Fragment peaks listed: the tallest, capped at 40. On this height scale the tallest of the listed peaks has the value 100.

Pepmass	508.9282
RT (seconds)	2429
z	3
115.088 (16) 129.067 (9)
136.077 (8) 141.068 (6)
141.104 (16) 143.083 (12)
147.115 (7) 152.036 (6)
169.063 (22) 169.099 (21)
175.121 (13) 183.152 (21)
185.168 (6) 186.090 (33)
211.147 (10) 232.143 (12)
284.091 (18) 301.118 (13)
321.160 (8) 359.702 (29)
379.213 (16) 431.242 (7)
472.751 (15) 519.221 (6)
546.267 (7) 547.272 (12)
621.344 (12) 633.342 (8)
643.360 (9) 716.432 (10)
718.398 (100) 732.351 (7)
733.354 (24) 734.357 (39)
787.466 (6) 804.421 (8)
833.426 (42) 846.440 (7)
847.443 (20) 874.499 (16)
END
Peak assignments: [(175.121, "y1"), (232.143, "y2"), (519.221, "y5"), (211.147, "b2"), (633.342, "b6"), (183.152, "a2")]
Interpretation: IPDHVAIIM(ox)DGN(deam)GR (tentative)
Measured neutral mass: 1523.763 Da

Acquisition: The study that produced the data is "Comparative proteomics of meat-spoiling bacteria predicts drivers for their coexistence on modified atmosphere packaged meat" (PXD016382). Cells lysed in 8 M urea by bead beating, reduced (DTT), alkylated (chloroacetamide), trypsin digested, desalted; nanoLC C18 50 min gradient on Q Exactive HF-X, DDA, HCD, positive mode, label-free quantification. Sample conditions: material: bacterial cells; medium: meat simulation medium; time: exponential growth phase. Peptides were generated by digestion with trypsin. The peptide ions were fragmented by HCD; the mass spectrometer was Q Exactive HF-X.